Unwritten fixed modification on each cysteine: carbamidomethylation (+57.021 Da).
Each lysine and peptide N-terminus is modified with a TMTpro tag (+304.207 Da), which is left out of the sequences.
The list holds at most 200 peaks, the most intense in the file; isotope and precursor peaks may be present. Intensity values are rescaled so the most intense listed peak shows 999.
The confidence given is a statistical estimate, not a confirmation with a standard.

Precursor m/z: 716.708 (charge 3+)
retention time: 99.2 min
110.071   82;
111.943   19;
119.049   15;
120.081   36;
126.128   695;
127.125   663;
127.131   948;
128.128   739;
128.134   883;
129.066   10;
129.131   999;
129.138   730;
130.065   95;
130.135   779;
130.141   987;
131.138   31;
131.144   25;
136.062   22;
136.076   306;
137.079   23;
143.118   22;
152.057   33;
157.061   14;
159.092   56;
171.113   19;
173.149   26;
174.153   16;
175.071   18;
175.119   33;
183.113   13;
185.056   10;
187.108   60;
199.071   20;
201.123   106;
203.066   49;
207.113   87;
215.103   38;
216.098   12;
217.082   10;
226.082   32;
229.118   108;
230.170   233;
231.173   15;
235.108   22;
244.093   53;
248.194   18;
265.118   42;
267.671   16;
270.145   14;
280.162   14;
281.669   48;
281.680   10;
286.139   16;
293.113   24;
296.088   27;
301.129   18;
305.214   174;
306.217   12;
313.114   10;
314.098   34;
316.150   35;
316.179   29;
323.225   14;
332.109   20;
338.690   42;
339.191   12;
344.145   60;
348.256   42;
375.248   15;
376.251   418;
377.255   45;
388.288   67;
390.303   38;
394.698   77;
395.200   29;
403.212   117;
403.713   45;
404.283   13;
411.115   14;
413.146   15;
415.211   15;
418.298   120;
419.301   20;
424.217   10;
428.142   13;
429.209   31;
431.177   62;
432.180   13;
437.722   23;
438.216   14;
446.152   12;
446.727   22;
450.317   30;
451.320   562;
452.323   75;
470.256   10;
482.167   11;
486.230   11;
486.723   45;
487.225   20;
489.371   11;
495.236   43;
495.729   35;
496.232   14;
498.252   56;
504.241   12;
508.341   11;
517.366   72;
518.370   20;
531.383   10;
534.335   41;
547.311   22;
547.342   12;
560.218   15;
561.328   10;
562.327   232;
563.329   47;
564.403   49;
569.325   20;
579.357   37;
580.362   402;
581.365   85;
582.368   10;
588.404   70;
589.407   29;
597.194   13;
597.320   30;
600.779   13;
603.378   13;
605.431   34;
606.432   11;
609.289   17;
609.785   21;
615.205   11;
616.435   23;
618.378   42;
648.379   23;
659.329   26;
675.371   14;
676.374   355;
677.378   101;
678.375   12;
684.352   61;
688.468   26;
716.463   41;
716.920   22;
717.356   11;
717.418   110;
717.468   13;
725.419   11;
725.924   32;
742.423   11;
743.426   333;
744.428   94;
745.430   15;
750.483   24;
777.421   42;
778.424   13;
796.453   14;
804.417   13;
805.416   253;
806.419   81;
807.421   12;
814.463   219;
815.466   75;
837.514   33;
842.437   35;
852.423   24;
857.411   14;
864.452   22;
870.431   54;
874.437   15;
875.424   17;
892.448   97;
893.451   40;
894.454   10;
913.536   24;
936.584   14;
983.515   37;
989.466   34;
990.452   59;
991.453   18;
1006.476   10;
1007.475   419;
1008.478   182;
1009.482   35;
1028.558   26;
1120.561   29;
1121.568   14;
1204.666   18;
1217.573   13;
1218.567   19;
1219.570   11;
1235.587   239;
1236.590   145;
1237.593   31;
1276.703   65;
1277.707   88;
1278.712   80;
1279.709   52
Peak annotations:
reporter ion 129.131
reporter ion 130.141
reporter ion 127.131
reporter ion 128.134
reporter ion 130.135
reporter ion 128.128
reporter ion 129.138
reporter ion 126.128
reporter ion 127.125
y1 451.320
b6 1007.475
b1 376.251
y2 580.362
b3 676.374
y3 743.426
immonium Y 136.076
b4 805.416
b8 1235.587
b2 562.327
y4 814.463
b6 isotope 1008.478
whole tag 305.214
b8 isotope 1236.590
internal DL 229.118
internal DL-CO 201.123
b3 isotope 677.378
b5 892.448
y3 isotope 744.428
internal AY-CO 207.113
y2 isotope 581.365
b4 isotope 806.419
y4 isotope 815.466
y1 isotope 452.323
internal SDLD 431.177
internal DV-CO 187.108
internal DLD 344.145
b6-NH3 990.452
immonium W 159.092
internal NE 244.093
internal SD 203.066
b2 isotope 563.329
b1 isotope 377.255
a4 777.421
a1 348.256
internal YE-CO 265.118
a2 534.335
b5 isotope 893.451
internal DV 215.103
internal SDL 316.150
b6 2nd isotope 1009.482
internal ESD-H2O 314.098
b6-H2O 989.466
internal NE-H2O 226.082
b8 2nd isotope 1237.593
reporter ion 131.138
b7 1120.561
y6 1028.558
reporter ion 131.144
y5 913.536
internal YE 293.113
immonium Y isotope 137.079
a3 648.379
a5 864.452
internal VA-CO 143.118
internal AY 235.108
internal ESD 332.109
internal ES-H2O 199.071
b8-NH3 1218.567
internal VA 171.113
internal SD-CO 175.071
internal WN 301.129
b6-NH3 isotope 991.453
b5-NH3 875.424
internal DVA 286.139
y3 2nd isotope 745.430
b5-H2O 874.437
b7 isotope 1121.568
y4-H2O 796.453
a4 isotope 778.424
internal SDLD isotope 432.180
b8-H2O 1217.573
b3 2nd isotope 678.375
whole tag isotope 306.217
b4 2nd isotope 807.421
internal NE-CO 216.098
internal NESD 446.152
y3-H2O 725.419
b8-NH3 isotope 1219.570
internal ES 217.082
y2 2nd isotope 582.368
y2-H2O^2 281.680
internal SD-H2O 185.056
b5 2nd isotope 894.454
Possible sequences:
1. AWNESDLDVAYEK (confident)
Elemental formula: C84[13C]14H148N18[15N]4O31; Matched intensity: 80%; Protein: RelA-associated inhibitor (PPP1R13L, Q8WUF5); Protein's organism: Homo sapiens; Measured neutral mass: 2147.102 Da; Order taken from the database: none

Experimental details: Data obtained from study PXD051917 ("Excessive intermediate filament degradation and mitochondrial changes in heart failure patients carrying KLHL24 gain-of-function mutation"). Organism(s): Homo sapiens. Digestion was done with trypsin. Fragmentation was carried out by HCD, with Orbitrap Exploris 480 as the instrument.